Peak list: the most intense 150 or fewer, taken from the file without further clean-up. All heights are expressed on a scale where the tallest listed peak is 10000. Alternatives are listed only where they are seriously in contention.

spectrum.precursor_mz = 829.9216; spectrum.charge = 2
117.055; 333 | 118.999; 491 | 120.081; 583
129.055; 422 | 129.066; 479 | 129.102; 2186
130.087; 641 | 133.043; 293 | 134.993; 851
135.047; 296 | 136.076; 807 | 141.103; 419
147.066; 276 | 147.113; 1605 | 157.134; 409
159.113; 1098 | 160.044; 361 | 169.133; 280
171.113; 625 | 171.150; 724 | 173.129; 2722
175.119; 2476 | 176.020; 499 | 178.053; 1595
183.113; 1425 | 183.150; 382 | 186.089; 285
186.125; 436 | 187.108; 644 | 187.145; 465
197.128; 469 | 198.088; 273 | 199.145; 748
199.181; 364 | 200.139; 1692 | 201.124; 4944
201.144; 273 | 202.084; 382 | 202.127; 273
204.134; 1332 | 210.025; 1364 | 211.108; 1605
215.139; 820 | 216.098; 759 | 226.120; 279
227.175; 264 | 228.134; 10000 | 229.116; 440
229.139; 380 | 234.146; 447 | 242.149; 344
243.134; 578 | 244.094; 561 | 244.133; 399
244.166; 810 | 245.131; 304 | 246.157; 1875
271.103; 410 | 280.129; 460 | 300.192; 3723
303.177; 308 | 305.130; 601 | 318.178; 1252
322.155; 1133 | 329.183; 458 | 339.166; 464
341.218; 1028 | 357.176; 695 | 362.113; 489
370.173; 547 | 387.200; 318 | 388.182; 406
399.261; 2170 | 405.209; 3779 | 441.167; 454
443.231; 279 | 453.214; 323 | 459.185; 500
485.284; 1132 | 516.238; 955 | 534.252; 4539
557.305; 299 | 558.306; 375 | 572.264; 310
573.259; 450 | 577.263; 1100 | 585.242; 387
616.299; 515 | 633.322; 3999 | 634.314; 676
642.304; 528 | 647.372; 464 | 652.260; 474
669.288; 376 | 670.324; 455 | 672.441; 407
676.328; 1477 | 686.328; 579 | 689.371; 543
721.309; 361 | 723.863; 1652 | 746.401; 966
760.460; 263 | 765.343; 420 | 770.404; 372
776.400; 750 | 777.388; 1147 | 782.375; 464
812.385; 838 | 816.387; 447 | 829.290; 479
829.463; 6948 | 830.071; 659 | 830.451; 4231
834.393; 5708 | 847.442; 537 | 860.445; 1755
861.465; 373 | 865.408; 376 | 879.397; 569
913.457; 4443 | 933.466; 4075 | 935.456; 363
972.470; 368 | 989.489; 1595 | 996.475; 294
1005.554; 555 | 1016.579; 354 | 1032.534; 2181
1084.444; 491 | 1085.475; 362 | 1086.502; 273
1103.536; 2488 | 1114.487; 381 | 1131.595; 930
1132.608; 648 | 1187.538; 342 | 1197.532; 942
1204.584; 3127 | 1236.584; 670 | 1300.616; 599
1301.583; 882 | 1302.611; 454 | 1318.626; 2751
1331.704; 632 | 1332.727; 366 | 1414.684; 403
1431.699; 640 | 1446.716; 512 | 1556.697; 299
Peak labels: y1 147.113, y2 204.134, y3 318.178, y4 405.209, y5 534.252, y6 633.322, y7 746.401, y8 860.445, y9 989.489, y10 1103.536, y11 1204.584, y12 1318.626, y13 1431.699, b2 228.134, b3 341.218, y1-H2O 129.102, y1-NH3 130.087, y2-H2O 186.125, y2-NH3 187.108, y4-H2O 387.200, y4-NH3 388.182, y5-H2O 516.238, y6-NH3 616.299, y9-NH3 972.470, y10-NH3 1086.502, y12-H2O 1300.616, y12-NH3 1301.583, y13-NH3 1414.684, b2-NH3 211.108, b7-NH3 782.375, a2 200.139, internal-LNT 329.183, internal-ENI-H2O 339.166, internal-ENI 357.176, internal-NTNE 459.185, a2 isotope 201.144, b2 isotope 229.139
Suggested sequence: LNLNTNENIVESNGK
ID confidence: near certain, 99%
PTMs: none
Calculated mass: 1657.8271 Da
Precursor error: +0.9 ppm
Matched intensity: 36%
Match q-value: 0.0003
From protein: Probable serine/threonine-protein kinase RTK1 (RTK1, Q12100)
Position in protein: 272-286
Precursor neutral mass: 1657.829 Da
Order taken from the database: L1-N2

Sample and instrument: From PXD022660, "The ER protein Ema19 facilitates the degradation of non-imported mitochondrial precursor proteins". Organisms in this study: Chlamydomonas reinhardtii and Saccharomyces cerevisiae. Digest: trypsin. Acquisition was done on Q Exactive HF. Peaks come from MaxQuant's processed lists, in which most multiply charged fragments are given as 1+.